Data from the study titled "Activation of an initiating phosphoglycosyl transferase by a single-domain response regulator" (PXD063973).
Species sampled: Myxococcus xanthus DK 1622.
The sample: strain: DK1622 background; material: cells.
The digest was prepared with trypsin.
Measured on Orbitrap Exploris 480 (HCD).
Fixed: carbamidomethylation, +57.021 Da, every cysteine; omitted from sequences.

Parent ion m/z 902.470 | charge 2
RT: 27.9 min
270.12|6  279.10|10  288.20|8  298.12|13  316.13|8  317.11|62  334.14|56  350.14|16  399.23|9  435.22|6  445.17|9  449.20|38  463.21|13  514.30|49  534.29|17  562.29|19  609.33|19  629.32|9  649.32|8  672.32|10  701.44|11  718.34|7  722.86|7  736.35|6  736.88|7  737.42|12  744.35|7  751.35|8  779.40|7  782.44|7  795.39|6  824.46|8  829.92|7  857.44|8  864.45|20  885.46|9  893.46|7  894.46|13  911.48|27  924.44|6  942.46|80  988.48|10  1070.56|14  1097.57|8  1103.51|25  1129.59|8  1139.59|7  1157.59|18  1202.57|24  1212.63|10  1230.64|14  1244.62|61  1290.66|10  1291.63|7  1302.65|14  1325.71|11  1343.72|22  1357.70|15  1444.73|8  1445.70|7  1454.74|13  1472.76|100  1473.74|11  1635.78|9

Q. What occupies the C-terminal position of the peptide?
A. Arginine (R)

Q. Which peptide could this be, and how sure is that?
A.
1) VFLNKVDMLDDPELR (prob. 0.99)

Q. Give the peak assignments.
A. 288.20 y2+, 514.30 y4+, 629.32 y5+, 744.35 y6+, 857.44 y7+, 988.48 y8+, 1103.51 y9+, 1202.57 y10+, 1444.73 y12+, 722.86 y12++, 779.40 y13++, 701.44 b6+, 1290.66 b11+, 1157.59 b10-H2O+, 893.46 precursor-H2O++

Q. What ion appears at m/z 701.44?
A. The identity of the m/z 701.44 peak is b6+: the first 6 residues (VFLNKV), charge 1+.

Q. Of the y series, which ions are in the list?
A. y2, y4, y5, y6, y7, y8, y9, y10, y12 and y13.

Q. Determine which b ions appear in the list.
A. b6 and b11.

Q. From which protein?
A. Elongation factor Tu 2 (tuf2, Q1D776), residues 133 to 147 (not unique: other genes encoding it, 1).